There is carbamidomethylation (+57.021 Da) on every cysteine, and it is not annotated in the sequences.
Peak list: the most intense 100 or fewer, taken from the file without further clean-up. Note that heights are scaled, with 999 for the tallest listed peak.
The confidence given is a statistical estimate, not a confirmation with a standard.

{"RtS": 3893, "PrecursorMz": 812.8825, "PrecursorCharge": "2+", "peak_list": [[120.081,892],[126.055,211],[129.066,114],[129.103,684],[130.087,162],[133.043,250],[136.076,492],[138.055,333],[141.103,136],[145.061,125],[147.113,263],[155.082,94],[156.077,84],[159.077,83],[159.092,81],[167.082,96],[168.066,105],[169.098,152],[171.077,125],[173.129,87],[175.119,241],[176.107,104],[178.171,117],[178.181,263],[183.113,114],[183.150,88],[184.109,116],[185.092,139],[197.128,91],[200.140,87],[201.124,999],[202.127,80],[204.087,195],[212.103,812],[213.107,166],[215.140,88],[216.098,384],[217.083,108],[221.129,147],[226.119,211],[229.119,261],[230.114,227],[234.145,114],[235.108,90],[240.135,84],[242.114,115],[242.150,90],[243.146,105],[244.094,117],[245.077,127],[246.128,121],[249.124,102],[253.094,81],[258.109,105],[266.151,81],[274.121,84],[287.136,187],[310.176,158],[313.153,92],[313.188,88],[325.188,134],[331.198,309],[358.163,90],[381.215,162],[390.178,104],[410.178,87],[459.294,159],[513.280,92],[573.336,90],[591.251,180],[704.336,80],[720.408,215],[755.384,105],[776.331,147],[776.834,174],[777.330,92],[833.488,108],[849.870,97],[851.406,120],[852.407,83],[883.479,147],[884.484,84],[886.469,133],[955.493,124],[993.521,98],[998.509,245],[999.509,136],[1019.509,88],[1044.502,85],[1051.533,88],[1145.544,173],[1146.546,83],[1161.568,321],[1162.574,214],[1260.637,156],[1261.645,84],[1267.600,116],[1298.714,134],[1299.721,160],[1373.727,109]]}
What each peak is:
390.178 y_3 +HAY
591.251 y_5 +SN
704.336 y_6 +I
851.406 y_7 +F
1051.533 y_9 +SL
1267.600 y_11 +SE
145.061 b_2 +SG
216.098 b_3 +A
287.136 b_4 +A
235.108 y_2-H2O
120.081 immonium F
136.076 immonium Y
852.407 y_7 13C
Putative peptide: SGAAASESLFISNHAY
Probability: 95%
Monoisotopic mass: 1623.7529 Da | Bond coverage: 9 of 15 | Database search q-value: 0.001 | Neutral mass: 1623.750 Da

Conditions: Experimental condition: organism: Mus musculus; material: brain; treatment: hexosaminidase. Enzyme used for proteolysis: trypsin. Note that the data were acquired on Orbitrap Fusion Lumos with HCD fragmentation.